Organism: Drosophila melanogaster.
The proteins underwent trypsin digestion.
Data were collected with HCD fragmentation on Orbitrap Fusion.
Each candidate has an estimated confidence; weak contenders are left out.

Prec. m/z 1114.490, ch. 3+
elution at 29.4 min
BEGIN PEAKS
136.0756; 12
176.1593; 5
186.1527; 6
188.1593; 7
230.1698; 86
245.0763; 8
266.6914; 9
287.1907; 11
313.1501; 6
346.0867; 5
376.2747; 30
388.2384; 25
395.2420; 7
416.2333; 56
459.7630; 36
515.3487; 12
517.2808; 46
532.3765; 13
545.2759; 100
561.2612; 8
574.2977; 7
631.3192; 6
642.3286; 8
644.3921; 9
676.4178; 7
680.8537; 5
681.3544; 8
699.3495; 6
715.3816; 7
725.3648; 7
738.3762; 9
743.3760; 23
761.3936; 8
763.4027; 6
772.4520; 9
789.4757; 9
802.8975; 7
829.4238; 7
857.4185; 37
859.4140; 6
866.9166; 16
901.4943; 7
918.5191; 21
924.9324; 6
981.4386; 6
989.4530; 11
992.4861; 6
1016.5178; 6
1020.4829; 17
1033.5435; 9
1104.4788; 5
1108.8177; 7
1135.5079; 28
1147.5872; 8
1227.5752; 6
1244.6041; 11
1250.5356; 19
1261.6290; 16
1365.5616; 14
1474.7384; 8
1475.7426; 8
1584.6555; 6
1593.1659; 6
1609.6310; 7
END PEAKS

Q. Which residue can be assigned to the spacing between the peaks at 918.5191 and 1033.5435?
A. Taking the difference yields 115.0244, in agreement with aspartate (D), residue mass 115.0269.

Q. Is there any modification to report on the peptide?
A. Yes, the peptide carries a TMT 6/10/11-plex tag on the N-terminus and a TMT 6/10/11-plex tag on K24.

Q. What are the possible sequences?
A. [TMT6plex]-GEEPTNYDDDEDEENVNNDEQERK[TMT6plex]
Confidence: 0.99

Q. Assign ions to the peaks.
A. 376.27: y1 | 532.38: y2 | 266.69: y2 2+ | 789.48: y4 | 395.24: y4 2+ | 918.52: y5 | 459.76: y5 2+ | 1033.54: y6 | 517.28: y6 2+ | 1147.59: y7 | 574.30: y7 2+ | 1261.63: y8 | 631.32: y8 2+ | 680.85: y9 2+ | 1474.74: y10 | 866.92: y12 2+ | 287.19: b1 | 416.23: b2 | 545.28: b3 | 642.33: b4 | 743.38: b5 | 857.42: b6 | 1020.48: b7 | 1135.51: b8 | 1250.54: b9 | 1365.56: b10 | 1609.63: b12 | 515.35: y2-NH3 | 644.39: y3-NH3 | 772.45: y4-NH3 | 901.49: y5-NH3 | 1016.52: y6-NH3 | 1244.60: y8-NH3 | 725.36: b5-H2O | 388.24: a2 | 715.38: a5 | 829.42: a6 | 992.49: a7 | 1108.82: prec-NH3 3+ | 245.08: internal DE | 313.15: internal PTN | 346.09: internal DDD | 136.08: immonium Y | 230.17: whole tag | 681.35: y9 2+ isotope | 1475.74: y10 isotope

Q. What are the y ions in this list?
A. y1, y2, y4, y5, y6, y7, y8, y9, y10 and y12.

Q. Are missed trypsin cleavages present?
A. Missed sites: 1, after R23.

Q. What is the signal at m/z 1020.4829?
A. The annotation at m/z 1020.4829 is b7, which stands for the first 7 residues (GEEPTNY), charge 1+.